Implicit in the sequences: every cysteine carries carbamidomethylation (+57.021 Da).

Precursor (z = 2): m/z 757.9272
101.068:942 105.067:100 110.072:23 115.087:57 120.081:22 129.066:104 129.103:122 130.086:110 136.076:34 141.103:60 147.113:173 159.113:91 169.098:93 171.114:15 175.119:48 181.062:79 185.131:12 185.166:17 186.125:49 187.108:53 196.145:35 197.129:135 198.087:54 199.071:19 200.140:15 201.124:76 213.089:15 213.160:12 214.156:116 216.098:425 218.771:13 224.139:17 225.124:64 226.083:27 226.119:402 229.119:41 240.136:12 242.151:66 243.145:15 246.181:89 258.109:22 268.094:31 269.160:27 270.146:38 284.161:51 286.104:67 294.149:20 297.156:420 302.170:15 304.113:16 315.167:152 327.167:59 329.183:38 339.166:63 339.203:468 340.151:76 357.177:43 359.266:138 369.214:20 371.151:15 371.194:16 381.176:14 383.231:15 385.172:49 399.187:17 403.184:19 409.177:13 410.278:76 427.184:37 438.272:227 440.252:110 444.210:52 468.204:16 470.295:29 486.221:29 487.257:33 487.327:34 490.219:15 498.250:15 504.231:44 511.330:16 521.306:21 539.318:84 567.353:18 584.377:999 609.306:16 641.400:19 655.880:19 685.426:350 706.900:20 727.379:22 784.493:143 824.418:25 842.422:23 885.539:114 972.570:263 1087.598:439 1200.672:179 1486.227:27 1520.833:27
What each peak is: y1-H2O+ (129.103), y1-NH3+ (130.086), y1+ (147.113), a2+ (159.113), b2-H2O+ (169.098), int. LV-CO (185.166), b2+ (187.108), int. SQ-H2O (198.087), int. TV (201.124), int. LV (213.160), int. QI-CO (214.156), int. SQ (216.098), int. PQ (226.119), int. ID (229.119), int. QI (242.151), y2+ (246.181), int. TVT-H2O (284.161), int. DST-H2O (286.104), b3-H2O+ (297.156), int. TVT (302.170), int. DST (304.113), b3+ (315.167), int. TPQ (327.167), int. SQI (329.183), int. PQL (339.203), int. QID (357.177), y3+ (359.266), int. DSTV (403.184), int. PQLV (438.272), int. TPQL (440.252), int. SQID (444.210), y4-NH3+ (470.295), y4+ (487.327), y5-NH3+ (567.353), y5+ (584.377), y6+ (685.426), y7+ (784.493), y8+ (885.539), y9+ (972.570), y10+ (1087.598)
Best hit: VSQIDSTVTPQLVK, confident, 99%
Modifications: none | Chemical formula: C66H115N17O23 | Monoisotopic mass: 1513.8352 Da | Precursor mass error: +3.1 ppm | Share of listed intensity explained: 67% | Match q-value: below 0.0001 | Measured neutral mass: 1513.840 Da | Order taken from the database: V1-S2

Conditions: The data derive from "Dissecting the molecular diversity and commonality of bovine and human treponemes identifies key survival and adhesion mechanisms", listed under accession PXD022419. Sample conditions: material: cell pellet. Digestion enzyme: trypsin. Instrument for these spectra: Q Exactive.